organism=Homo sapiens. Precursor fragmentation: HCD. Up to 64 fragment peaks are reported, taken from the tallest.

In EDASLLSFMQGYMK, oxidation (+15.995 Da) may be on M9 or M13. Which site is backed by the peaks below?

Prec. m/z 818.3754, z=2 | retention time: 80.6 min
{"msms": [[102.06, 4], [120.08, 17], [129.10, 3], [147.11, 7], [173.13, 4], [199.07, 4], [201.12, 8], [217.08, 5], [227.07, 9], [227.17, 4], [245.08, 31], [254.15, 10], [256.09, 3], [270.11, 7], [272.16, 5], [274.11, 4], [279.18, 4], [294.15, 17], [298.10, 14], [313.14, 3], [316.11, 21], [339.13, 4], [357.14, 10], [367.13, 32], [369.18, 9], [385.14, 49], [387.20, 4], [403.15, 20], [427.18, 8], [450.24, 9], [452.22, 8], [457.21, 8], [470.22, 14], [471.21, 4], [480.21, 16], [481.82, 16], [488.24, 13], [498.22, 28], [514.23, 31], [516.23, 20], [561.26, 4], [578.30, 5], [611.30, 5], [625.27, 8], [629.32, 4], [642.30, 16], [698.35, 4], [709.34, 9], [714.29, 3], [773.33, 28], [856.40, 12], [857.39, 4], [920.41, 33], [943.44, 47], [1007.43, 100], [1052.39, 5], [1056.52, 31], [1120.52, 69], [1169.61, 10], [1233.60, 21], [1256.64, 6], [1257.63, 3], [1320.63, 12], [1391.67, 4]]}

The evidence from y2 at 294.15, y4 at 514.23 and y5 at 642.30 fits M13 and not M9. So it is M13: EDASLLSFMQGYM[+15.9949]K.

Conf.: very high, 99%
Explained peaks: 147.11 y1, 294.15 y2, 457.21 y3, 514.23 y4, 642.30 y5, 773.33 y6, 920.41 y7, 1007.43 y8, 1120.52 y9, 1233.60 y10, 1320.63 y11, 1391.67 y12, 245.08 b2, 316.11 b3, 403.15 b4, 516.23 b5, 129.10 y1-18, 450.24 y4-64, 625.27 y5-17, 709.34 y6-64, 856.40 y7-64, 943.44 y8-64, 1056.52 y9-64, 1169.61 y10-64, 1256.64 y11-64, 227.07 b2-18, 298.10 b3-18, 385.14 b4-18, 498.22 b5-18, 611.30 b6-18, 102.06 a1, 217.08 a2, 488.24 a5, 173.13 int. SL-28, 201.12 int. SL, 254.15 int. ASL-18, 256.09 int. DAS-18, 272.16 int. ASL, 274.11 int. DAS, 120.08 immonium F